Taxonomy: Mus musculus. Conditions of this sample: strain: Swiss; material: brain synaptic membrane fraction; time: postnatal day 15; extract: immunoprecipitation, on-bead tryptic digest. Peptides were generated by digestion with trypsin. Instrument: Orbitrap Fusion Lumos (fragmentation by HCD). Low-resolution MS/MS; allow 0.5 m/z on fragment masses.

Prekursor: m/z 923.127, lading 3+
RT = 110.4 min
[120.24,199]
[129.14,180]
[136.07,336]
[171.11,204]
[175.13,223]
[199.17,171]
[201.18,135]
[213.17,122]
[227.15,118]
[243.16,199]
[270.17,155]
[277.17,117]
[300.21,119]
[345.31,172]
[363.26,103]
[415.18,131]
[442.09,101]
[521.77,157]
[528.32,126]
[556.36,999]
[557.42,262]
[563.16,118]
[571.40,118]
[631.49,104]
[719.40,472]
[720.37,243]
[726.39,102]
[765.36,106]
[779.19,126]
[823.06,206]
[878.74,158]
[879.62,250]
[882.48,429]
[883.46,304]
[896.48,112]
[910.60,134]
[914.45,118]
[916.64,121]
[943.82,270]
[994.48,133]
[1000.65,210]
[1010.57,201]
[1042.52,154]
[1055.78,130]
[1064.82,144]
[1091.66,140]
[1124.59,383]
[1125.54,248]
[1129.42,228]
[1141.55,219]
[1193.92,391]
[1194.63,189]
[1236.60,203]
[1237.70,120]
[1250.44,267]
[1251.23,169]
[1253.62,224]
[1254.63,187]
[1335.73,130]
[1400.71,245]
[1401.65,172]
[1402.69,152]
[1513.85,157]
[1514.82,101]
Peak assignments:
ion	m/z
y1	175.13
y3	345.31
y5	556.36
y6	719.40
y7	882.48
y8	1010.57
y9	1124.59
y10	1253.62
y11	1400.71
y12	1513.85
b3	363.26
b6	726.39
b8	914.45
b9	1042.52
b10	1141.55
b15++	879.62
b16++	943.82
b2-NH3	199.17
b7-H2O	765.36
b8-H2O	896.48
y10-NH3 or b11-H2O	1236.60
imm F	120.24
imm Y	136.07
y5 iso1	557.42
y6 iso1	720.37
y7 iso1	883.46
y9 iso1	1125.54
y11 iso1	1401.65
Call: QSFSLYGMQVLLFENQYYPNGIR
Estimated confidence: 0.99
Modifications: none
Formula: C128H187N31O36S
Calculated mass: 2766.3476 Da
Matched intensity: 56%
Bonds covered: 15 of 22
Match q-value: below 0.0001
Measured neutral mass: 2766.359 Da
Order not fixed by the main ion series: Q1-F3, S4-Y6, G7-M8, P19-N20, G21-I22